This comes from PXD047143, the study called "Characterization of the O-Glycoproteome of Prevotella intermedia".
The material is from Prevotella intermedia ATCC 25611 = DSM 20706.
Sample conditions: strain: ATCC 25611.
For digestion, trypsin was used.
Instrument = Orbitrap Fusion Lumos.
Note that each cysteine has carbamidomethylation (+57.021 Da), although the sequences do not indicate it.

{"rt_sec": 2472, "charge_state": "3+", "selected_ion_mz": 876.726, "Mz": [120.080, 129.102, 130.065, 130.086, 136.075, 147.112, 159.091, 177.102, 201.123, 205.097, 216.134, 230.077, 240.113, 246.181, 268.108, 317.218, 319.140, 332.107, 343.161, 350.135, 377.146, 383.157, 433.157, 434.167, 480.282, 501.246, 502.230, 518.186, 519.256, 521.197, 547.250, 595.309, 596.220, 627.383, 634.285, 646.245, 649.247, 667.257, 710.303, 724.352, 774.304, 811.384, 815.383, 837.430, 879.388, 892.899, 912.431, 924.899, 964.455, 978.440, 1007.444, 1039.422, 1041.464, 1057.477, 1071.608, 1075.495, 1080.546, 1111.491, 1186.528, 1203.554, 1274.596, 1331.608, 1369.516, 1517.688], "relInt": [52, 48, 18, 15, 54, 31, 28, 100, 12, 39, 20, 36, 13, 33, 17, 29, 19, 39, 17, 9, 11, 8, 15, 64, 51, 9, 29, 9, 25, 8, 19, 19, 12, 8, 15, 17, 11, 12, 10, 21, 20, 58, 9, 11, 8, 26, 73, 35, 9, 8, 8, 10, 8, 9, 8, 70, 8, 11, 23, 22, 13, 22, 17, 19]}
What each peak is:
y1 +K: 147.112
y2 +V: 246.181
y3 +A: 317.218
y4 +Y: 480.282
y5 +D: 595.309
y6 +E: 724.352
y7 +S: 811.384
y8 +T: 912.431
y9 +Y: 1075.495
y10 +Q: 1203.554
y11 +A: 1274.596
y12 +G: 1331.608
y13 +W: 1517.688
y17 2+: 1041.464
b2 +GF: 205.097
b3 +N: 319.140
b4 +D: 434.167
b5 +I: 547.250
b6 +S: 634.285
b8 +KW[Oxidation]: 964.455
b9 +M[Oxidation]: 1111.491
y1-H2O: 129.102
y1-NH3: 130.086
y9-H2O: 1057.477
y10-NH3: 1186.528
y15-H2O 2+: 924.899
a2: 177.102
a5: 519.256
int. IS: 201.123
int. SK: 216.134
int. ND: 230.077
int. SED: 332.107
int. NDI: 343.161
int. DYA: 350.135
int. FND: 377.146
int. TSED: 433.157
imm. F: 120.080
imm. Y: 136.075
imm. W: 159.091
Top hit: GFNDISKW[Oxidation]M[Oxidation]WGAQYTSEDYAVK - 65%